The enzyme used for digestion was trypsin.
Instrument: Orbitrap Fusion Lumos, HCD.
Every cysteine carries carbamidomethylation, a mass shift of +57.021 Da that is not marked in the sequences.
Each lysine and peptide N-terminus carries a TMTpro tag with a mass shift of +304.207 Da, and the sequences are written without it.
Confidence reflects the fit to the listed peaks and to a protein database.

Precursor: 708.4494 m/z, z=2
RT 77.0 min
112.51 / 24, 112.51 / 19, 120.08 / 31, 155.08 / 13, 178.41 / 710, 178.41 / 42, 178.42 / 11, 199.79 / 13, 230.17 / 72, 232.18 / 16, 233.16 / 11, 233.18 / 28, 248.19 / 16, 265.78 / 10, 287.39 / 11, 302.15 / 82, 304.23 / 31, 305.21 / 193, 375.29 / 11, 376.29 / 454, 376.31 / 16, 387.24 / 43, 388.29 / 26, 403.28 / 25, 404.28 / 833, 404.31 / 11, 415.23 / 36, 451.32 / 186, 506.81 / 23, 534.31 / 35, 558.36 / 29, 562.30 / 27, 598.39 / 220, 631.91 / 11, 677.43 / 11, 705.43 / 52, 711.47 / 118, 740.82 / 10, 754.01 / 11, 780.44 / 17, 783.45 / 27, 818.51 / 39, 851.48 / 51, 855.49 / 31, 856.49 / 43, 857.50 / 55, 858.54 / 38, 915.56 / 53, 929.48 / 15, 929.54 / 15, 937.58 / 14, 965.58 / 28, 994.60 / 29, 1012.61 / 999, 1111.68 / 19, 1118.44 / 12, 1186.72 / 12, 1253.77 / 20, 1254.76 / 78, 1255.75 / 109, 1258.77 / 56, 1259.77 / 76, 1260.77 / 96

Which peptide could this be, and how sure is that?
VPGFLFK
Confidence: 99%
Other possibilities: n/a

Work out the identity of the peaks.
{"y1": 451.32, "y2": 598.39, "y3": 711.47, "y4": 858.54, "y5": 915.56, "y6": 1012.61, "y6²⁺": 506.81, "b1": 404.28, "b3": 558.36, "b4": 705.43, "b5": 818.51, "b6": 965.58, "a1": 376.29, "a4": 677.43, "a6": 937.58, "internal PG": 155.08, "internal PGF": 302.15, "internal PGFL": 415.23, "internal PGFLF": 562.30, "immonium F": 120.08, "whole tag": 305.21}

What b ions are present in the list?
b1, b3, b4, b5 and b6.